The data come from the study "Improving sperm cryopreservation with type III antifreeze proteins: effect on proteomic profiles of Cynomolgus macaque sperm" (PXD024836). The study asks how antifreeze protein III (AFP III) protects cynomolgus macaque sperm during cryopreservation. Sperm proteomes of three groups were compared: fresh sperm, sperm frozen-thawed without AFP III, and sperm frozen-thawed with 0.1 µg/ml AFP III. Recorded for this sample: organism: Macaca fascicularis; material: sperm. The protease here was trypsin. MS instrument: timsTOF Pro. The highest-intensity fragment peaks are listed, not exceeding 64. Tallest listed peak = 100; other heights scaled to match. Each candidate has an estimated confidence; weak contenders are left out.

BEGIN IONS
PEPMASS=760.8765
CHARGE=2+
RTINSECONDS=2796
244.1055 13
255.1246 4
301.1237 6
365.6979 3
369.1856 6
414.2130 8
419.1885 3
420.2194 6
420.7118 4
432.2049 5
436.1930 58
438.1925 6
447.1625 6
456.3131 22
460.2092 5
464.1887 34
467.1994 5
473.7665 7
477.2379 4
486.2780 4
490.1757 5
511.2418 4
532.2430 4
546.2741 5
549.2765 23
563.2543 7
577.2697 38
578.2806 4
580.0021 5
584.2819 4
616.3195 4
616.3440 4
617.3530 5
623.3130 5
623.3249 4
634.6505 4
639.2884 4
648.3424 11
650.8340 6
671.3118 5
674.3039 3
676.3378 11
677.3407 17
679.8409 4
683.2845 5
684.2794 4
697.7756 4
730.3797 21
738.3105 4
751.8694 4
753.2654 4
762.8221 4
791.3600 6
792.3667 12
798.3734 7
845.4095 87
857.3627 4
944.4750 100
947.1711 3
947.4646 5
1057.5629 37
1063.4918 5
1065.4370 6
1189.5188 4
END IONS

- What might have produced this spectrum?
  1. YGGWIVDNC[Carbamidomethyl]PIVK, 99%

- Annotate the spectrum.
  {"244.1055": "GW internal", "301.1237": "GGW internal", "365.6979": "y6++", "436.1930": "a4", "456.3131": "y4", "464.1887": "b4", "549.2765": "a5", "577.2697": "b5", "616.3440": "y5", "648.3424": "a6", "650.8340": "y11++", "676.3378": "b6", "730.3797": "y6", "751.8694": "prec-H2O++", "791.3600": "b7", "845.4095": "y7", "944.4750": "y8", "1057.5629": "y9", "1065.4370": "b9"}

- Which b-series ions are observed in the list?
  b4, b5, b6, b7 and b9.